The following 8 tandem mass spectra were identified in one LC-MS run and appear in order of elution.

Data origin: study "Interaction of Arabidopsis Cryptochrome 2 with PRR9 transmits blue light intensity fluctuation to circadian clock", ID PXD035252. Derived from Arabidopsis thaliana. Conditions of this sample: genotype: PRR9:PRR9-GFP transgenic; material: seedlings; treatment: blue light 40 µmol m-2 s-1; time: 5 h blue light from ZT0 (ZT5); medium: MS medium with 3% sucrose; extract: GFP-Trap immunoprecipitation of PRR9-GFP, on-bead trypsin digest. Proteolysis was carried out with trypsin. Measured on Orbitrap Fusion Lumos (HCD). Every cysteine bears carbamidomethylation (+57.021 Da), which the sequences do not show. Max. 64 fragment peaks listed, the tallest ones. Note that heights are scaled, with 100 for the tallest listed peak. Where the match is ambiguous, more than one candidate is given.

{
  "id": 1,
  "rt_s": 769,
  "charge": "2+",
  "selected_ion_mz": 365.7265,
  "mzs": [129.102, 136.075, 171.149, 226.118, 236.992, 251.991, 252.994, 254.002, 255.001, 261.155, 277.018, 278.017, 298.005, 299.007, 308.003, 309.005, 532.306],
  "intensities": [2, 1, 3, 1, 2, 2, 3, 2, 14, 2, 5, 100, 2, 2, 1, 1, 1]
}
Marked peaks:
  261.16 y2 +NK
  532.31 y5 +ATV
  129.10 y1-18
  171.15 a2
Interpretation: VVATVNK
Confidence: very likely

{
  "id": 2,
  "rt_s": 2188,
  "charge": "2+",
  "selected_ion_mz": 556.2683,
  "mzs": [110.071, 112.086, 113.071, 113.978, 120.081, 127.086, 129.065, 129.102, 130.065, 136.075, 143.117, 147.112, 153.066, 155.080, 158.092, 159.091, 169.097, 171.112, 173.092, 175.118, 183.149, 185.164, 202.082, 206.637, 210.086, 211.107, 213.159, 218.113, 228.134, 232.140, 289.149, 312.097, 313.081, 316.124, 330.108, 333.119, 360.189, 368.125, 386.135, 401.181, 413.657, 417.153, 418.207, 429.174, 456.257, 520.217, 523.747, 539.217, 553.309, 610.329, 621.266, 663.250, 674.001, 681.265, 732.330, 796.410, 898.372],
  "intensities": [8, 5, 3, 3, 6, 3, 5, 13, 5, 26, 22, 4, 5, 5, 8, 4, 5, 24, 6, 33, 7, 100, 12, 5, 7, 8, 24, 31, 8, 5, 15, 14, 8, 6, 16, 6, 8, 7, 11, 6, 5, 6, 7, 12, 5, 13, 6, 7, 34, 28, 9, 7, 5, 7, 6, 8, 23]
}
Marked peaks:
  175.12 y1 +R
  456.26 y4 +PPS
  553.31 y5 +P
  610.33 y6 +G
  796.41 y7 +W
  202.08 b2 +NS
  316.12 b3 +N
  158.09 y1-17
  112.09 immonium R-17
  159.09 immonium W
Interpretation: NSNWGPPPSR
Confidence: near certain

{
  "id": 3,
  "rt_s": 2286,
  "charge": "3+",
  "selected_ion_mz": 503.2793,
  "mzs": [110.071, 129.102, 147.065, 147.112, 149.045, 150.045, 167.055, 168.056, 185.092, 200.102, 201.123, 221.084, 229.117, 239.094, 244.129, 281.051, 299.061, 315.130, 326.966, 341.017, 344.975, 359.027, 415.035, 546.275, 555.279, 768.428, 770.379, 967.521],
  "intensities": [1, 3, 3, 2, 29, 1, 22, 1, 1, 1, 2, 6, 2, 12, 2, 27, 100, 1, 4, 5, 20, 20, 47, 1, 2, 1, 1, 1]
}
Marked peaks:
  147.11 y1 +K
  768.43 y7
  967.52 y9 +AQ
  229.12 b2 +ID
  129.10 y1-18
  201.12 a2
  110.07 immonium H
Interpretation: IDAQLAQSQHVVAK
Confidence: very likely

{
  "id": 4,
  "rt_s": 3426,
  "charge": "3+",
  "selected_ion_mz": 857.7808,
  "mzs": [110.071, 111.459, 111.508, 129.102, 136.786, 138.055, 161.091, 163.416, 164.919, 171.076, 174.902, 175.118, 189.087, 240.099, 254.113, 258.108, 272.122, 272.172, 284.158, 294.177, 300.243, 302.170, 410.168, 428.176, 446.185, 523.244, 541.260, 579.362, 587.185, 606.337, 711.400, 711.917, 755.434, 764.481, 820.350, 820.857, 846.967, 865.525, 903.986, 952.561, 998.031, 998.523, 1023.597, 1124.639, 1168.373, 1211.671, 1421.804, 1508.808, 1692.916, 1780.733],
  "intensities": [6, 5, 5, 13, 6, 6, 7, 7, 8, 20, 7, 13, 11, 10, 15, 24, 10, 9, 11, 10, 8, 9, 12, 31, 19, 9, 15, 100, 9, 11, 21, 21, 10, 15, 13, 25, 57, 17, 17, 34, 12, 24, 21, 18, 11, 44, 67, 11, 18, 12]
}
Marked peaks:
  175.12 y1 +R
  272.17 y2 +P
  579.36 y5 +PPL
  764.48 y7 +GK
  865.53 y8 +T
  952.56 y9 +S
  1023.60 y10 +A
  1124.64 y11 +T
  1211.67 y12 +S
  606.34 y12(2+)
  1421.80 y14 +PI
  711.40 y14(2+)
  1692.92 y17 +PSS
  846.97 y17(2+)
  903.99 y18(2+) +N
  998.03 y20(2+) +ST
  189.09 b2 +TS
  171.08 b2-18
  258.11 b3-18
  446.19 b5-18
  161.09 a2
  254.11 PSS-18 internal
  272.12 PSS internal
  284.16 STI-18 internal
  302.17 STI internal
Interpretation: TSSSTISTNPSSPISTASTGKPPLPR
Confidence: near certain

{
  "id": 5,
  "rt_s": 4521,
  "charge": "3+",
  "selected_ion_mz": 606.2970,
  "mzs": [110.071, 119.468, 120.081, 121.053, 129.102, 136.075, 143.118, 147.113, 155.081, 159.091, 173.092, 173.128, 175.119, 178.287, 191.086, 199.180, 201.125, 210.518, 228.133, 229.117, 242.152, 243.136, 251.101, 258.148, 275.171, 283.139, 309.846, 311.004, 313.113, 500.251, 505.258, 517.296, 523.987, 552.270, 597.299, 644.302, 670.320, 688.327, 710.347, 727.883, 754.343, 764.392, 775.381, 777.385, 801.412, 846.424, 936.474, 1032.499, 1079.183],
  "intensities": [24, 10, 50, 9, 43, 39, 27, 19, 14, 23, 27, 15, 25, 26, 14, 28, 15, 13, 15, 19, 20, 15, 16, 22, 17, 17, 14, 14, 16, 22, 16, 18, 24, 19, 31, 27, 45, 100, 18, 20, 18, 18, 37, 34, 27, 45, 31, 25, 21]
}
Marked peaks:
  147.11 y1 +K
  275.17 y2 +Q
  517.30 y4 +IE
  775.38 y6 +EE
  846.42 y7 +A
  1032.50 y8 +W
  500.25 b4
  688.33 b6 +ST
  129.10 y1-18
  258.15 y2-17
  670.32 b6-18
  159.09 immonium W
Interpretation: DRDLSTPWAEEIEQK
Confidence: near certain

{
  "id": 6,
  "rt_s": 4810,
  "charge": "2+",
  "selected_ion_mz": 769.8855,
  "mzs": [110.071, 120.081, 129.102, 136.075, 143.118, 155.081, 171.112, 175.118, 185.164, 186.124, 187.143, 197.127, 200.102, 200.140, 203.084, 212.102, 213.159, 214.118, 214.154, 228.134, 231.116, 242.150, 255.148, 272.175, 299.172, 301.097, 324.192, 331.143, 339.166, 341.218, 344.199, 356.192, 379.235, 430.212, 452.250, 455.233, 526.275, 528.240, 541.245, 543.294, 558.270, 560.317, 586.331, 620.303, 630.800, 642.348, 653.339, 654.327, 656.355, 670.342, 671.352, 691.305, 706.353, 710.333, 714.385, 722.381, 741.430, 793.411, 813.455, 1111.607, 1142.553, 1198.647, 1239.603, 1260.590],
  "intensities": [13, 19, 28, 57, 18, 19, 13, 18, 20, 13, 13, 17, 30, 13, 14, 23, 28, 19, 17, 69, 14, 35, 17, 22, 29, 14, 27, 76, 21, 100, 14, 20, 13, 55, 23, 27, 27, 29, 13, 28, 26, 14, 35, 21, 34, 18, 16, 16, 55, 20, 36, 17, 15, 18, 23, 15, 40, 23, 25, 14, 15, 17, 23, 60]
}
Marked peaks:
  722.38 y6
  793.41 y7 +A
  1142.55 y10 +GYE
  1239.60 y11 +P
  620.30 y11(2+)
  129.10 y1-18
  272.18 a2
  120.08 immonium F
  136.08 immonium Y
Interpretation: WLPGYEASQVNFK
Confidence: very likely

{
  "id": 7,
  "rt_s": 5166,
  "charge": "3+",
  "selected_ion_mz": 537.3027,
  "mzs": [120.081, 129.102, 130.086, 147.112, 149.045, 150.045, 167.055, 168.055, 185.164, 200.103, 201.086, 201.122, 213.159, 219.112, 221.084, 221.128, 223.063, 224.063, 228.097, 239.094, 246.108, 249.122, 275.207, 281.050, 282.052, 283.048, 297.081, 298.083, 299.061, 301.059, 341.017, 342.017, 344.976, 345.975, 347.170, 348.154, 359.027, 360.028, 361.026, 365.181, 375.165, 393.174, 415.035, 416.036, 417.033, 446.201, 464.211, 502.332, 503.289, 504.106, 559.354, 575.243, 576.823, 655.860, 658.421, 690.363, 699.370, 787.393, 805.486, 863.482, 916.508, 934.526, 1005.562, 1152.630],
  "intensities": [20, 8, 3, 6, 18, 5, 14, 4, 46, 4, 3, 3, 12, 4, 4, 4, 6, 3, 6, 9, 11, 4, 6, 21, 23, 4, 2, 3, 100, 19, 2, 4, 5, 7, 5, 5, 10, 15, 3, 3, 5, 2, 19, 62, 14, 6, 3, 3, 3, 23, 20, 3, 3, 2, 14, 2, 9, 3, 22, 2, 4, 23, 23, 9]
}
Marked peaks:
  147.11 y1 +K
  275.21 y2 +K
  502.33 y4 +NL
  559.35 y5 +G
  658.42 y6 +V
  805.49 y7 +F
  934.53 y8 +E
  1005.56 y9 +A
  503.29 y9(2+)
  1152.63 y10 +F
  576.82 y10(2+)
  655.86 y12(2+) +GT
  699.37 y13(2+) +S
  213.16 b2 +VL
  129.10 y1-18
  130.09 y1-17
  916.51 y8-18
  690.36 y13-18(2+)
  787.39 b8-18
  185.16 a2
  228.10 SGT-18 internal
  246.11 SGT internal
  348.15 FAE internal
  393.17 SGTF internal
  120.08 immonium F
Interpretation: VLSGTFAEFVGNLKK
Confidence: near certain

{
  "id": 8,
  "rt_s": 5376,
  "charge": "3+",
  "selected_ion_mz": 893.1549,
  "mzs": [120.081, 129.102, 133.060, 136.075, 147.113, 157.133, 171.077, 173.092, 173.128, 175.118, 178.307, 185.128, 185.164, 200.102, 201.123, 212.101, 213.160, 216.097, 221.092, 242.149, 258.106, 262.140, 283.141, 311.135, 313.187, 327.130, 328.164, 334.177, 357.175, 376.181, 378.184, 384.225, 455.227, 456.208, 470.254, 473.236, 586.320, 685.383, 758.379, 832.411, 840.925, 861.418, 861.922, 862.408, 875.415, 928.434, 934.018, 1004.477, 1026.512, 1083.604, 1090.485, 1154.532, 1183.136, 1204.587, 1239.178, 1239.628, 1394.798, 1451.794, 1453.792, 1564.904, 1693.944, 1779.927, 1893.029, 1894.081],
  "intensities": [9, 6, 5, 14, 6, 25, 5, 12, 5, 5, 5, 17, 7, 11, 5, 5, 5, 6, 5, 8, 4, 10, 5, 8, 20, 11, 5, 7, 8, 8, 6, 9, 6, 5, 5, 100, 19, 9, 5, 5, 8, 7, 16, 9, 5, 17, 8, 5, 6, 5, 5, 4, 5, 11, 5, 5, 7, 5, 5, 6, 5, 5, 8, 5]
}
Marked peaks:
  147.11 y1 +K
  262.14 y2 +D
  376.18 y3 +N
  473.24 y4 +P
  586.32 y5 +I
  685.38 y6 +V
  934.02 y17(2+)
  1083.60 y20(2+) +EGI
  1183.14 y22(2+) +AQ
  185.13 b2 +AL
  313.19 b3 +Q
  384.23 b4 +A
  129.10 y1-18
  455.23 y4-18
  456.21 y4-17
  157.13 a2
  185.16 IV-28 internal
  200.10 QA internal
  212.10 PN internal
  213.16 IV internal
  242.15 LQ internal
  258.11 QE internal
  327.13 PND internal
  328.16 QAQ internal
Interpretation: ALQAQEGIAALRDNVDTLIVIPNDK
Confidence: very likely